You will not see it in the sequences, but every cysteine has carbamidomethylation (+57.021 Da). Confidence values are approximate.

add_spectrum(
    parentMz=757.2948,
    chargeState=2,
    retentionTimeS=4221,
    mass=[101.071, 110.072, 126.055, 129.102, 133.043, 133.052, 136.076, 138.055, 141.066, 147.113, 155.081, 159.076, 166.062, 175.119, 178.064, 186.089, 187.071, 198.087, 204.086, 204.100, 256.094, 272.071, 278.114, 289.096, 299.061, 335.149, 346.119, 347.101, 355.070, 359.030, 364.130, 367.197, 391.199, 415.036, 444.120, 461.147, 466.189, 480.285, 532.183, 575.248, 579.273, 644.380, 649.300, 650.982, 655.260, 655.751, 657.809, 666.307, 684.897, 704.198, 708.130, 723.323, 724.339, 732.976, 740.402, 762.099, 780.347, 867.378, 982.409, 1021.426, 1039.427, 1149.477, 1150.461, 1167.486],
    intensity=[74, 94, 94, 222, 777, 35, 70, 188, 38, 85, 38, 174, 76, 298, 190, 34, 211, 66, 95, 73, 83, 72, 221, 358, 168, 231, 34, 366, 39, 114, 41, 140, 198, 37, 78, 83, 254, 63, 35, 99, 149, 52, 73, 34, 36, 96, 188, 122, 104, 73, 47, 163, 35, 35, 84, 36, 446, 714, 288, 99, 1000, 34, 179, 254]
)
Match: DACQGDSGGSLMCR, probability 0.99
Modifications: only the fixed ones
Elemental formula: C55H92N20O24S3
Precursor error: -0.3 ppm
Protein: Ovochymase-2 (OVCH2, Q7RTZ1)
Residues: 234-247
Precursor neutral mass: 1512.575 Da
Stretches of unproven order: D1-A2
Peaks accounted for: y1 175.12, y2 335.15, y3 466.19, y4 579.27, y5 666.31, y6 723.32, y7 780.35, y8 867.38, y9 982.41, y10 1039.43, y11 1167.49, b2 187.07, b3 347.10, b5 532.18, y10-H2O 1021.43, y11-H2O 1149.48, y11-NH3 1150.46, y12-H2O^2+ 655.26, y12-NH3^2+ 655.75, a2 159.08, internal QG 186.09, internal CQ 289.10, internal CQG 346.12, internal CQGD 461.15, imm(Q) 101.07, imm(C(cam)) 133.04

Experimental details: The biological source of the sample is Homo sapiens. The sample was digested using trypsin. For these spectra the fragmentation method was HCD.